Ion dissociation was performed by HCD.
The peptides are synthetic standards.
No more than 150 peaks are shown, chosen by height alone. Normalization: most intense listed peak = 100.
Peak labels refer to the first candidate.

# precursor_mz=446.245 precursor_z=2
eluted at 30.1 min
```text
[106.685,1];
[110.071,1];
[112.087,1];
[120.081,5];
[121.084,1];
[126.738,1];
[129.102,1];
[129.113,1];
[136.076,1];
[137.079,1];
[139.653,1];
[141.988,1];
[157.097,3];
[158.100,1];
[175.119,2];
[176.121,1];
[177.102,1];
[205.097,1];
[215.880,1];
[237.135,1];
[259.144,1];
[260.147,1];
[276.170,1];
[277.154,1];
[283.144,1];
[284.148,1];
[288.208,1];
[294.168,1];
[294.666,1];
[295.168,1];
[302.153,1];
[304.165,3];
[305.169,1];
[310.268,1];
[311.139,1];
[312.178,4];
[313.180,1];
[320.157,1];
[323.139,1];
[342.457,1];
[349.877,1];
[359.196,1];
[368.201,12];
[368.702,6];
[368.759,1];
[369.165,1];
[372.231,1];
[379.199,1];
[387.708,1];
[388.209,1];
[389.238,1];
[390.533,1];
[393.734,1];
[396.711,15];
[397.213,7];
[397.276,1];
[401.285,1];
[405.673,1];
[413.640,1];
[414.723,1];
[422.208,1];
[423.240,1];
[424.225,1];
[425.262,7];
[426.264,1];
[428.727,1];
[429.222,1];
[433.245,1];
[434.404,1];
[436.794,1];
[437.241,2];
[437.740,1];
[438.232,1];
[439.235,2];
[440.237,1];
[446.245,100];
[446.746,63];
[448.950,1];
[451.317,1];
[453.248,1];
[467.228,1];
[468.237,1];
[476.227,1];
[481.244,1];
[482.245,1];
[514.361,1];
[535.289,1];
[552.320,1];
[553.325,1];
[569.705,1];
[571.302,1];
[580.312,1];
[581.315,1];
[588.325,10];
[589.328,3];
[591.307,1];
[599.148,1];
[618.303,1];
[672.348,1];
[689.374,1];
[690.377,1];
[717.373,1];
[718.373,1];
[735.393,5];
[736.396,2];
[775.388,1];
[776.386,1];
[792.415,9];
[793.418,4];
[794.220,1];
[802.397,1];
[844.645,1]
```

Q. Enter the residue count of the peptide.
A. Its length is 7 residues.

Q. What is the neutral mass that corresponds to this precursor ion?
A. Neutral mass = 2 × (m/z − 1.00728) = 890.475 Da.

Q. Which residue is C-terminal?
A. Residue: arginine (R).

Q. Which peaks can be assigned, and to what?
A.
110.071,immonium H
112.087,immonium R-NH3
120.081,immonium F
121.084,immonium F M+1
129.102,a2
129.113,immonium R
136.076,immonium Y
137.079,immonium Y M+1
157.097,b2
158.100,b2 M+1
175.119,y1
176.121,y1 M+1
177.102,internal GF-CO
205.097,internal GF
276.170,a3
277.154,internal YL
283.144,internal FY-CO
284.148,internal FY-CO M+1
294.168,y2-H2O
294.666,y4++
295.168,y4++ M+1
304.165,b3
305.169,b3 M+1
311.139,internal FY
312.178,y2
313.180,y2 M+1
368.201,y5++
368.702,y5++ M+1
396.711,y6++
397.213,y6++ M+1
424.225,internal FYL
425.262,y3
426.264,y3 M+1
437.241,precursor-H2O++
437.740,precursor-H2O++ M+1
439.235,a4
440.237,a4 M+1
446.245,precursor++
446.746,precursor++ M+1
467.228,b4
481.244,internal GFYL
482.245,internal GFYL M+1
552.320,a5
553.325,a5 M+1
571.302,y4-NH3
580.312,b5
581.315,b5 M+1
588.325,y4
589.328,y4 M+1
689.374,a6
690.377,a6 M+1
717.373,b6
718.373,b6 M+1
735.393,y5
736.396,y5 M+1
775.388,y6-NH3
776.386,y6-NH3 M+1
792.415,y6
793.418,y6 M+1

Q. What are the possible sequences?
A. VGFYLHR, probability 99%

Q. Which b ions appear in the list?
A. b2, b3, b4, b5 and b6.

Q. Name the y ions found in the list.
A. y1, y2, y3, y4, y5 and y6.

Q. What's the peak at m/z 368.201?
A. What appears at m/z 368.201 is y5++, namely the last 5 residues (FYLHR), charge 2+.